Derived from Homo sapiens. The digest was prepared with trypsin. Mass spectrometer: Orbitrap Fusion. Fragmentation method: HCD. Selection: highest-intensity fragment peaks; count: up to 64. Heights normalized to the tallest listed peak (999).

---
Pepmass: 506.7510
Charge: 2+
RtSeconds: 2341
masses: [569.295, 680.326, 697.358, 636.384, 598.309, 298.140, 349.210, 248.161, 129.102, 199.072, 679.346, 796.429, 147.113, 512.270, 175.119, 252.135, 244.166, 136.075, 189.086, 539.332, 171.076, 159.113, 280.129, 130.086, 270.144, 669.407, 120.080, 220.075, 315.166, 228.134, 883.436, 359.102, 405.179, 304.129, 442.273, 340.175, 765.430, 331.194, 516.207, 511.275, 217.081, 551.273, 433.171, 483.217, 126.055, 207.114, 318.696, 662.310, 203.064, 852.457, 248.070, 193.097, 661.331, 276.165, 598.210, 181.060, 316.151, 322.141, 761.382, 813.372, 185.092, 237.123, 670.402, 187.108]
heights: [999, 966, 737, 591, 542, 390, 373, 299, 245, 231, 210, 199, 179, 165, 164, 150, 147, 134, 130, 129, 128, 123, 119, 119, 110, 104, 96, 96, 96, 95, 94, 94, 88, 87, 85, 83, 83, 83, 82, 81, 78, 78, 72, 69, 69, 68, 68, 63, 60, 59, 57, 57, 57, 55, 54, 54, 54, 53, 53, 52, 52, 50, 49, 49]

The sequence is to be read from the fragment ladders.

The precursor ion (m/z 506.7510, charge 2+) has a neutral mass of 1011.487 Da.

y-ion series, C-terminus onward, starting at 19.018 (water plus a proton):
y1 147.113: +128.095 = K
y2 248.161: +101.048 = T
y3 349.210: +101.049 = T
y4 512.270: +163.060 = Y
y5 569.295: +57.025 = G
y6 697.358: +128.063 = Q
y7 796.429: +99.071 = V
Remaining mass between the last y ion and MH+: 216.07 = a gap that fits D + T, or E + S (order open)

b ladder as read from the N-terminus, with a proton (1.007) as the base:
b2 217.081: +216.074 = a gap that fits D + T, or E + S (order open)
b3 316.151: +99.070 = V

That gives {216.074}VQGYTTK; these steps do not settle the rest.

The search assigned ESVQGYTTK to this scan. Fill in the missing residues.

The gap of 216.074 is ES, calculated 216.075.
The peptide's calculated mass is 1011.487 Da.

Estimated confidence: 99%
Peak labels:
129.10 y1-H2O
130.09 y1-NH3
136.08 imm. Y
147.11 y1
159.11 int SV-CO
187.11 int SV
189.09 a2
199.07 b2-H2O
217.08 b2
228.13 int VQ
248.16 y2
298.14 b3-H2O
304.13 int GYT-H2O
315.17 int SVQ
316.15 b3
322.14 int GYT
331.19 y3-H2O
340.18 y6-H2O^2
349.21 y3
483.22 b5-H2O
512.27 y4
551.27 y5-H2O
569.30 y5
679.35 y6-H2O
680.33 y6-NH3
697.36 y6
796.43 y7
883.44 y8